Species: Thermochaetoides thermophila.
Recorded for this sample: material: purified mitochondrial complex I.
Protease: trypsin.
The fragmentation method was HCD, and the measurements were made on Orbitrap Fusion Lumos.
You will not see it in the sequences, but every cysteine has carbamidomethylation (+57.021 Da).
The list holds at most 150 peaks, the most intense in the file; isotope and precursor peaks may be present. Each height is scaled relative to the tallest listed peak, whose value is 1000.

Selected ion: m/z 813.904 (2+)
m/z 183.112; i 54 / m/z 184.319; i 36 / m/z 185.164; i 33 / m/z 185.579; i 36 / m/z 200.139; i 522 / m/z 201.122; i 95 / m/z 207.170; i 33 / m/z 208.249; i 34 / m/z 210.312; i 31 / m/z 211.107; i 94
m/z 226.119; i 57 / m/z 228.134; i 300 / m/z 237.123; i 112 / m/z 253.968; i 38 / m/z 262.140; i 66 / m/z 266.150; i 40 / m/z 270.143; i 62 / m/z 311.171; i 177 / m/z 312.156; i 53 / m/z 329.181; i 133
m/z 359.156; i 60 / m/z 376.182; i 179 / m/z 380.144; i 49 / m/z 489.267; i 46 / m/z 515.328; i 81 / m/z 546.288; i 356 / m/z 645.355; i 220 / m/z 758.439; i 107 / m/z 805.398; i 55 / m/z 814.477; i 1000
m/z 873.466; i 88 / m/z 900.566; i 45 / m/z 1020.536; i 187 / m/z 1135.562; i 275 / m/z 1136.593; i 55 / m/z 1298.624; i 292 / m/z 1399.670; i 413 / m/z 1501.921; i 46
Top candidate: NLTYDFDIVGINDK (prob. 99%)
Mods: none
Chemical formula: C73H111N17O25
Share of listed intensity explained: 65%
Bond coverage: 11 of 13
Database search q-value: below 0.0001
Observed mass: 1625.793 Da
Order not shown by the fragments: N1-L2, D13-K14
Fragment matches: 200.139 a(2), 211.107 b(2)-NH3, 228.134 b(2), 262.140 y(2), 311.171 b(3)-H2O, 312.156 b(3)-NH3, 329.181 b(3), 359.156 y(3)-NH3, 376.182 y(3), 380.144 int(TYD), 489.267 y(4), 546.288 y(5), 645.355 y(6), 758.439 y(7), 873.466 y(8), 1020.536 y(9), 1135.562 y(10), 1298.624 y(11), 1399.670 y(12)